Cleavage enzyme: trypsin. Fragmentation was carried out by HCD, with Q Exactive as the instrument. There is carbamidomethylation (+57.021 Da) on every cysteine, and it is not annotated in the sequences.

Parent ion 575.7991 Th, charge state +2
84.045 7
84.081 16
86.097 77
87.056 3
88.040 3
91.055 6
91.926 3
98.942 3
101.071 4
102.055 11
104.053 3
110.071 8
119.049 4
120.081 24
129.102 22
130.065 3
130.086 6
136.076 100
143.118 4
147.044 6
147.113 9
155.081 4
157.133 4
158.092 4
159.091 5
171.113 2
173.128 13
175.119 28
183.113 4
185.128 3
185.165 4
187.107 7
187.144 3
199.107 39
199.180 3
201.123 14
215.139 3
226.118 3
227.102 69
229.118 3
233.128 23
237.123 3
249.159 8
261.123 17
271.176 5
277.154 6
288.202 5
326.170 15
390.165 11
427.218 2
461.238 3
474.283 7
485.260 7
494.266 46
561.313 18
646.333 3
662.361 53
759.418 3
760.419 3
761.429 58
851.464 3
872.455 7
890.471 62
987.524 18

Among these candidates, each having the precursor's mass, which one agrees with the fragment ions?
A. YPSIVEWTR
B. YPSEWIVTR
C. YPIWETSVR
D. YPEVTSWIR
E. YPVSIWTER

(D)
Matched ions (b and y): 6 for A, 5 for B, 5 for C, 11 for D and 5 for E.

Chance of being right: 0.99
Identified fragments: 175.119 (y1 +R), 288.202 (y2 +I), 474.283 (y3 +W), 561.313 (y4 +S), 662.361 (y5 +T), 761.429 (y6 +V), 890.471 (y7 +E), 987.524 (y8 +P), 494.266 (y8++), 261.123 (b2 +YP), 390.165 (b3 +E), 158.092 (y1-NH3), 271.176 (y2-NH3), 872.455 (y7-H2O), 485.260 (y8-H2O++), 233.128 (a2), 173.128 (int. VT-CO), 183.113 (int. VT-H2O), 199.107 (int. PE-CO), 201.123 (int. VT), 227.102 (int. PE), 229.118 (int. EV), 326.170 (int. PEV), 427.218 (int. PEVT), 84.045 (imm E-H2O), 86.097 (imm L/I), 102.055 (imm E), 136.076 (imm Y), 159.091 (imm W)